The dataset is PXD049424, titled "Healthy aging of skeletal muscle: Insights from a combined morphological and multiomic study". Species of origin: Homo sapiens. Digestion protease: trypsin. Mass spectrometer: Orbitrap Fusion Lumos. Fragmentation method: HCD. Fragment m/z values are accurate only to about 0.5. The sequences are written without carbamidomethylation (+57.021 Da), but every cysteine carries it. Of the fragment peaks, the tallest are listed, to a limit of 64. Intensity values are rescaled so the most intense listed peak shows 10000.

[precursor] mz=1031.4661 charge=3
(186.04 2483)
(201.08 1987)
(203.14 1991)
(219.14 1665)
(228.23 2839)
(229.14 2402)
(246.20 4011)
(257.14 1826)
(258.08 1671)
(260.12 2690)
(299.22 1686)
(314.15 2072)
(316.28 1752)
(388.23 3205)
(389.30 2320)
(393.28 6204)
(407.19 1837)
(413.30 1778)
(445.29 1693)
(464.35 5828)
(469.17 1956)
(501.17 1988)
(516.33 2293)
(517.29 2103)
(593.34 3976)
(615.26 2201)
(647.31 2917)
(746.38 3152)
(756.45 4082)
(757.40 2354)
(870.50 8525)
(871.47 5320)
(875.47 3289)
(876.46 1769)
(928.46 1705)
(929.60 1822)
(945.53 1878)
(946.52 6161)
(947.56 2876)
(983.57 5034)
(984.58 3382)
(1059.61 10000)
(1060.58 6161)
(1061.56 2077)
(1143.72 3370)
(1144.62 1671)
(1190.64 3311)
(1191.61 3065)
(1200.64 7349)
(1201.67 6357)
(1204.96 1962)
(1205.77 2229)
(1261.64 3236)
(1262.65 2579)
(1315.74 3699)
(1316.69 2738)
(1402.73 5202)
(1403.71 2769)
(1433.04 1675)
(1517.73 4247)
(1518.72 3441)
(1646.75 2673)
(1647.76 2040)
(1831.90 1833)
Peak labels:
246.20	y2
393.28	y3
464.35	y4
593.34	y5
756.45	y6
870.50	y7
983.57	y8
1143.72	y9
1200.64	y10
1315.74	y11
1402.73	y12
1517.73	y13
1646.75	y14
1831.90	y16
260.12	b2
647.31	b5
746.38	b6
875.47	b7
946.52	b8
1059.61	b9
1190.64	b10
1261.64	b11
228.23	y2-H2O
501.17	b4-NH3
928.46	b8-H2O
757.40	y6 M+1
871.47	y7 M+1
876.46	b7 M+1
947.56	b8 M+1
984.58	y8 M+1
1060.58	b9 M+1
1144.62	y9 M+1
1191.61	b10 M+1
1201.67	y10 M+1
1262.65	b11 M+1
1316.69	y11 M+1
1403.71	y12 M+1
1518.72	y13 M+1
1647.76	y14 M+1
Call: MKEEEVEALMAGQEDSN(deam)GCINYEAFVK
Estimated confidence: more likely than not, 75%
Other contenders: MKEEEVEALMAGQEDSNGCIN(deam)YEAFVK (less likely, 10%); none of these (less likely, 15%)
Positional isomers that this scan does not fully resolve.